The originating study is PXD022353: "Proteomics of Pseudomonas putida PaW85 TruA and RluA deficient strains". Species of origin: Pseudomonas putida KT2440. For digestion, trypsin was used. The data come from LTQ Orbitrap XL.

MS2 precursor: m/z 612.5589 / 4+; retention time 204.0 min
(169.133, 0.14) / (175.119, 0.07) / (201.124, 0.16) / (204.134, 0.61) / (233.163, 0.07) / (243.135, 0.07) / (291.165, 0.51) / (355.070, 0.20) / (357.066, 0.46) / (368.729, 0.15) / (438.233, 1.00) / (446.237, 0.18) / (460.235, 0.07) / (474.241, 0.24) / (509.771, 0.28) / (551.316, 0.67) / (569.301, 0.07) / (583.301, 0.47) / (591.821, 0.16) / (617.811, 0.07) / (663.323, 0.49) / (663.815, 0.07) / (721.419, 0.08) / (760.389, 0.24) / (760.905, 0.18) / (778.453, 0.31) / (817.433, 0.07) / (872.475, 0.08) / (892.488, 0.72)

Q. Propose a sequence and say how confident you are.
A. DLHDKNPVVFC[Carbamidomethyl]VMNGGLIFSGK
How sure: 99%

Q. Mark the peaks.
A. y4 at 438.23; y9 at 892.49; y5 at 551.32; y2 at 204.13; y3 at 291.17; b11²⁺ at 663.32; b10²⁺ at 583.30; y8 at 778.45; b9²⁺ at 509.77; a2 at 201.12; y7 at 721.42; b8²⁺ at 460.24

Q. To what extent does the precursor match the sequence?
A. Compared with the calculated m/z (612.5607), the error amounts to -2.9 ppm.

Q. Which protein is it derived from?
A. Hypoxanthine-guanine phosphoribosyltransferase (PP_0747, Q88PV1), residues 38 to 59.

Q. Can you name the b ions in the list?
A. b8, b9, b10 and b11.

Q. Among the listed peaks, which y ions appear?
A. y2, y3, y4, y5, y7, y8 and y9.